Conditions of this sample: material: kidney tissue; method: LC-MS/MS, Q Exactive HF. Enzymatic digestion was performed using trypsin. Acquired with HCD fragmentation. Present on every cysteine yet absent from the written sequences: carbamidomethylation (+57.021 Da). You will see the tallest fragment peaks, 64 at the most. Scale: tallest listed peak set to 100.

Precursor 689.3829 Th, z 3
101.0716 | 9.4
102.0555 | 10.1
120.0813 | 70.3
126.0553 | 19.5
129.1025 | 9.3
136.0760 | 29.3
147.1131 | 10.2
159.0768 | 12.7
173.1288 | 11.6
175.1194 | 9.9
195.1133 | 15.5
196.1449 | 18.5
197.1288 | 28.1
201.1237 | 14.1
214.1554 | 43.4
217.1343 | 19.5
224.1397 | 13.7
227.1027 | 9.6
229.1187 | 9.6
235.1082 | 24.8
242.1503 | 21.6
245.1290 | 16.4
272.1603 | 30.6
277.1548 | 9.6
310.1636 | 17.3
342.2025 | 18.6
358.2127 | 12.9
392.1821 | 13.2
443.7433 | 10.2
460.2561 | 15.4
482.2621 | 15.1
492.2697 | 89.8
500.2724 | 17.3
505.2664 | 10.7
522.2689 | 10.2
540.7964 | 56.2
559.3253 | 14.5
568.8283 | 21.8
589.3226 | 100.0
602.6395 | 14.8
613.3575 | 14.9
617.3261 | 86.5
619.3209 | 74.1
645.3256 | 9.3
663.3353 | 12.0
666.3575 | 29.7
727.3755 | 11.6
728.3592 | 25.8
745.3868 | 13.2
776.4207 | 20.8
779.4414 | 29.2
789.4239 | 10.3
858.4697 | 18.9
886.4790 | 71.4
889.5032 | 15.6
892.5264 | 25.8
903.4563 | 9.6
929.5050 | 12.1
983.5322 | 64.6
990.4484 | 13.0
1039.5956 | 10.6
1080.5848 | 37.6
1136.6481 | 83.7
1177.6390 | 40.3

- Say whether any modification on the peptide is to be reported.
  Nope.

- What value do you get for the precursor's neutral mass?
  (m/z − 1.00728) × 3 = 2065.127 Da.

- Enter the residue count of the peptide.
  It contains 19 residues.

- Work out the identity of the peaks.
  175.1194: y1 +R; 522.2689: y4 +YSP; 619.3209: y5 +P; 310.1636: y5²⁺; 789.4239: y7 +AV; 886.4790: y8 +P; 443.7433: y8²⁺; 983.5322: y9 +P; 492.2697: y9²⁺; 1080.5848: y10 +P; 540.7964: y10²⁺; 1177.6390: y11 +P; 589.3226: y11²⁺; 159.0768: b2 +SA; 272.1603: b3 +I; 500.2724: b5 +LD; 613.3575: b6 +L; 776.4207: b7 +Y; 889.5032: b8 +I; 482.2621: b5-H2O; 195.1133: internal PP; 197.1288: internal VP; 201.1237: internal LD-CO; 229.1187: internal LD; 277.1548: internal LY; 342.2025: internal ILD; 392.1821: internal DLY; 460.2561: internal PPPPA; 505.2664: internal LDLY; 559.3253: internal PPPPAV; 136.0760: imm(Y)

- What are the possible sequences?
  SAILDLYIPPPPAVPYSPR
Assignment confidence: 99%
Other possibilities: none
Likely also present: QLPFLLYQVTR/2 at m/z 689.40, with 242.1503: b2; 666.3575: y5; 779.4414: y6; 892.5264: y7; 1039.5956: y8; 1136.6481: y9